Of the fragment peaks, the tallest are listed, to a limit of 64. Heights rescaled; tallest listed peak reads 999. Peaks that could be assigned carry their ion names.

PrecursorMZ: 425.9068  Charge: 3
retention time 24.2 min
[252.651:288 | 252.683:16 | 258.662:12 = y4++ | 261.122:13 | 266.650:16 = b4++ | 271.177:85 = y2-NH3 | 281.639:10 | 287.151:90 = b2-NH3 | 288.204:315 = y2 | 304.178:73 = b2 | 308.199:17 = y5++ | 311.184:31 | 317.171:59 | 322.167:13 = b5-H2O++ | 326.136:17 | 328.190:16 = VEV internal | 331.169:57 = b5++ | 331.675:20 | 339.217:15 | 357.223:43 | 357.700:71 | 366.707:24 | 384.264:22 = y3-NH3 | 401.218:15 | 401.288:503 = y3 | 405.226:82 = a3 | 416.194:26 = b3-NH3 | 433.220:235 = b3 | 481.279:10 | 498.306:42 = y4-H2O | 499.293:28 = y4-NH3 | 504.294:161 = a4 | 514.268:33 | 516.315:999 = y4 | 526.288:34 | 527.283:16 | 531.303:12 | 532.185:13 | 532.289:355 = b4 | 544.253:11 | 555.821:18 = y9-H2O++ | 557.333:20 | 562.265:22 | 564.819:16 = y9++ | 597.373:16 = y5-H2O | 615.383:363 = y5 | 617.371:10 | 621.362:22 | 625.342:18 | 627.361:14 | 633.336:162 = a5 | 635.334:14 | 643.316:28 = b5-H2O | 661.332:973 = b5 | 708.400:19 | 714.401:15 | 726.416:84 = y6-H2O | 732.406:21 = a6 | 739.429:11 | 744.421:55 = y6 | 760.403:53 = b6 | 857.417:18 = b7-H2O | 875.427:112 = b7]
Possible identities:
1) FREVEVDLLR | 99%
Modifications: none
Elemental formula: C57H94N16O17
Theoretical neutral mass: 1274.6983 Da
Precursor mass error: +0.2 ppm
Matched intensity: 85%
Species: Myxococcus xanthus
Observed mass: 1274.699 Da

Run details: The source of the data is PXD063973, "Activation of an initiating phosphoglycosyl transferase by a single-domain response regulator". The sample was sourced from Myxococcus xanthus DK 1622. Proteins were cut into peptides with trypsin. The mass spectrometer used was Orbitrap Exploris 480, with HCD as the fragmentation method.